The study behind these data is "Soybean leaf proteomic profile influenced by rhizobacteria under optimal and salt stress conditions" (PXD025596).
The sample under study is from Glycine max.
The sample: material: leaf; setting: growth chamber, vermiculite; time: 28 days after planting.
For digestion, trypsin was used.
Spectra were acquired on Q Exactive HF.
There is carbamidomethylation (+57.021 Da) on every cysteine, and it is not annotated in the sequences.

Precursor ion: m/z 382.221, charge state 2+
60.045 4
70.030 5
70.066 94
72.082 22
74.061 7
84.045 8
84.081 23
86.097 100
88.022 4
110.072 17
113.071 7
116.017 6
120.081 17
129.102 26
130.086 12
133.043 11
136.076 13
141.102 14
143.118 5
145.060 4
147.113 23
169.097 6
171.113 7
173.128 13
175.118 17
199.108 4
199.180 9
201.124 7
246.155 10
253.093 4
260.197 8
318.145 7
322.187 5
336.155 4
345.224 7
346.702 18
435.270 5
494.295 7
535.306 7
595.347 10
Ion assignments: 147.113 y(1) +K; 260.197 y(2) +L; 494.295 y(4) +SF; 595.347 y(5) +T; 346.702 y(6)²⁺ +P; 169.097 b(2) +AP; 129.102 y(1)-H2O; 130.086 y(1)-NH3; 141.102 a(2); 171.113 PT-CO internal; 199.108 PT internal; 318.145 TSF-H2O internal; 336.155 TSF internal; 60.045 imm S; 70.066 imm P; 74.061 imm T; 84.081 imm K-NH3; 86.097 imm L/I; 120.081 imm F
Assignment: APTSFLK - 99%
Bonds covered: 5 of 6 | Source protein: Glucose-6-phosphate isomerase (LOC100809452, I1JGY5) | Protein positions: 146-152 | Observed mass: 762.427 Da | Stretches of unproven order: S4-F5